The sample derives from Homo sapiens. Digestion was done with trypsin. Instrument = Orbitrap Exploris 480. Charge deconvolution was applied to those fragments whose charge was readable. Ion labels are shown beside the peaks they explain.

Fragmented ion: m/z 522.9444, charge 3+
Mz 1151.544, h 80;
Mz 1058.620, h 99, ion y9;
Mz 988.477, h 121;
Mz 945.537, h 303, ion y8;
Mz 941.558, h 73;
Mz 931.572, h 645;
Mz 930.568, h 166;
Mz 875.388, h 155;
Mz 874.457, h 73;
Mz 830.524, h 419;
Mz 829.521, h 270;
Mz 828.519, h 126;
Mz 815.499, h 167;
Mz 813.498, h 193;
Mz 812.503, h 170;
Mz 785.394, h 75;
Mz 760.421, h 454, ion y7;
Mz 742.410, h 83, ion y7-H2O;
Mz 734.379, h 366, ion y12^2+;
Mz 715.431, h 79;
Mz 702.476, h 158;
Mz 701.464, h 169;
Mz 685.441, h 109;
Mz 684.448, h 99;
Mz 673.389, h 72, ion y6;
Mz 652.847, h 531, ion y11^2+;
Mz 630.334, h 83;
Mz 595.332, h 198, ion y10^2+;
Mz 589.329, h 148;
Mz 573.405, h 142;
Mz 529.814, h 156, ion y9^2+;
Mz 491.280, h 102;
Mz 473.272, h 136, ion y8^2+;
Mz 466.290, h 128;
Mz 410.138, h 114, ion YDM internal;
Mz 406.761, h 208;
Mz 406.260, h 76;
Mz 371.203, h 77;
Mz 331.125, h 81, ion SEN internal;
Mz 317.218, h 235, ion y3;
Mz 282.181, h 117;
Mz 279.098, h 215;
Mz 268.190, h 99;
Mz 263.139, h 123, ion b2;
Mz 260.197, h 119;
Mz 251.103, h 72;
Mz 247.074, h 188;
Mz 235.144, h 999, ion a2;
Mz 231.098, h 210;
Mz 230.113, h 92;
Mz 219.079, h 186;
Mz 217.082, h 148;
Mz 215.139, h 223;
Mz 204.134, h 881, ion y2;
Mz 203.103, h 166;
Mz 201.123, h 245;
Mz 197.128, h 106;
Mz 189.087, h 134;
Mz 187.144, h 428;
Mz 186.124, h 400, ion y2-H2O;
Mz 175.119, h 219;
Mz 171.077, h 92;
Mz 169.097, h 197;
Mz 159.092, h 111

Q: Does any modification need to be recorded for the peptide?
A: Yes. To report: carbamidomethylation on K6.

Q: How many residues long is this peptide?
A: Length: 13 residues.

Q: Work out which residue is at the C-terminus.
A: That is lysine (K).

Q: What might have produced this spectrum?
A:
  VYDMLK[Carbamidomethyl]SENLLGK | 0.90